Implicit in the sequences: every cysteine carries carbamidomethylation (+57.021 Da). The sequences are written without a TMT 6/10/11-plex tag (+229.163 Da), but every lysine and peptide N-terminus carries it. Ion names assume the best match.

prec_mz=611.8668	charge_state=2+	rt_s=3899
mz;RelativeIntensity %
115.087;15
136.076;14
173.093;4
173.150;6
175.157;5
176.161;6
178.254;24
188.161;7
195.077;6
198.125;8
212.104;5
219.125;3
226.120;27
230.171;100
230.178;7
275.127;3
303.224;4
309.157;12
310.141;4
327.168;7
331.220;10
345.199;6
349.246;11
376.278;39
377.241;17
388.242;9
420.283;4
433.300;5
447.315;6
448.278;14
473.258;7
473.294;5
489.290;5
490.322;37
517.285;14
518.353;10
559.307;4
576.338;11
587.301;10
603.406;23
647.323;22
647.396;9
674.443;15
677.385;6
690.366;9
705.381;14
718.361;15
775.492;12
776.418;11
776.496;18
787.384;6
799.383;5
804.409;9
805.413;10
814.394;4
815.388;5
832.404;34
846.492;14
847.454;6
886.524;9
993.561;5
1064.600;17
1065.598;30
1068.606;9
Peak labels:
ion	m/z
y1	376.278
y2	447.315
y3	518.353
y4	647.396
y6	846.492
b1	377.241
b2	448.278
b3	576.338
b4	705.381
b5	776.418
b6	847.454
b3-NH3	559.307
a1	349.246
a2	420.283
a4	677.385
intact tag	230.171
Candidate: FAQEAAK
Posterior probability: 99%
Modifications: only the fixed ones
Chemical formula: C50[13C]8H93N11[15N]2O15
Monoisotopic mass: 1221.7123 Da
Intensity explained: 34%
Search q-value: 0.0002
Protein: 4-hydroxy-tetrahydrodipicolinate reductase (dapB, B8FQZ3)
Residues whose order the peaks leave open: none

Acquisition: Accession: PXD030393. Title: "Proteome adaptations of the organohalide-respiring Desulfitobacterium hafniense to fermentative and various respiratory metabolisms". The material is from Desulfitobacterium hafniense DCB-2. Sample details: strain: DCB-2; material: cells; extract: OFF-Gel peptide fraction; fraction: 07. Digested with trypsin. Tandem mass spectra were obtained on Orbitrap Fusion Lumos by means of HCD fragmentation.